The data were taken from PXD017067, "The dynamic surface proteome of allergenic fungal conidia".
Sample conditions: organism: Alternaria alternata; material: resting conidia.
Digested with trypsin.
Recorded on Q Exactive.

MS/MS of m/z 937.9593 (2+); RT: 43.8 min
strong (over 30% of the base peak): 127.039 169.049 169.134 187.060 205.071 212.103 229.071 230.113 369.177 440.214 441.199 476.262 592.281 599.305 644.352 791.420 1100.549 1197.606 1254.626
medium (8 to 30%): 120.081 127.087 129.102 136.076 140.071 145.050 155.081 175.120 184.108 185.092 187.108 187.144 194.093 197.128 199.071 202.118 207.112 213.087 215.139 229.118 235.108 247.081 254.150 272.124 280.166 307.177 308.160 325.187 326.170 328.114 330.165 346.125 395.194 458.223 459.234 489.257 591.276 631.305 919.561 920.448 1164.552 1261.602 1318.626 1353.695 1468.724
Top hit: QTIDVGPPM[+15.9949]EFPAPFGR 99%
Modified residues: oxidation on M9
Elemental formula: C85H127N21O25S
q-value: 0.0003
Protein: ATP citrate synthase (AA0117_g249, A0A177DSJ7)
Residues whose order the peaks leave open: Q1-T2, I3-D4, P8-E10, P12-A13, P14-G16
Labelled peaks:
1254.63,y12-CH4SO
644.35,y6
369.18,int(DVGP)
440.21,b4-H2O
1197.61,y11-CH4SO
476.26,y4
212.10,b2-H2O
791.42,y7
441.20,b4-NH3
599.31,y11-CH4SO++
230.11,b2
1100.55,y10-CH4SO
631.31,y11++
1318.63,y12
325.19,b3-H2O
1353.70,y13-CH4SO
254.15,int(VGP)
326.17,b3-NH3
458.22,b4
120.08,imm(F)
1468.72,y14-CH4SO
1261.60,y11
213.09,b2-NH3
330.17,int(TID)
1164.55,y10
459.23,y4-NH3
272.12,int(DVG)
175.12,y1
202.12,a2